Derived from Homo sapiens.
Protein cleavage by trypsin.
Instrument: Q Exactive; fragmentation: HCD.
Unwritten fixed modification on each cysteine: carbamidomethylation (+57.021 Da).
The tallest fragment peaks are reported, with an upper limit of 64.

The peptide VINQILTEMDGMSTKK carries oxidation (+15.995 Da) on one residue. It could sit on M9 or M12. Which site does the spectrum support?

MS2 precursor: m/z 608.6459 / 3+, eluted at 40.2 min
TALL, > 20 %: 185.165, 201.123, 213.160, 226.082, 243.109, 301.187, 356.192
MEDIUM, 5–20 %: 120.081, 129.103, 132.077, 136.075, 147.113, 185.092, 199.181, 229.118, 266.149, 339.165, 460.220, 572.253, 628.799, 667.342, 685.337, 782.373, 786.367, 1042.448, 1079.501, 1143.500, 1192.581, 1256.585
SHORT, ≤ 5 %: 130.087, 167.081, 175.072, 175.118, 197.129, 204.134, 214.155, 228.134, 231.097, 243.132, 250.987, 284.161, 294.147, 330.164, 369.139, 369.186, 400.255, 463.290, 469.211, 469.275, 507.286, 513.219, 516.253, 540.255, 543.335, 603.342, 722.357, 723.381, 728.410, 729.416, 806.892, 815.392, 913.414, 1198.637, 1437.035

There is a fit between y6 at 667.342 and y7 at 782.373 and M12, and none between y6 at 667.342 and y7 at 782.373 and M9. The location is M12: VINQILTEMDGM(ox)STKK.

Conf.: firm
Peak annotations:
mz,ion
129.103,y1-H2O
130.087,y1-NH3
147.113,y1
185.165,a2
213.160,b2
356.192,int(INQ)
463.290,y4
469.275,int(INQI)
513.219,y9-NH3(2+)
540.255,y10-CH4SO(2+)
572.253,y10(2+)
603.342,y6-CH4SO
628.799,y11(2+)
667.342,y6
685.337,y12(2+)
782.373,y7
913.414,y8
1042.448,y9
1079.501,y10-CH4SO
1143.500,y10
1192.581,y11-CH4SO
1256.585,y11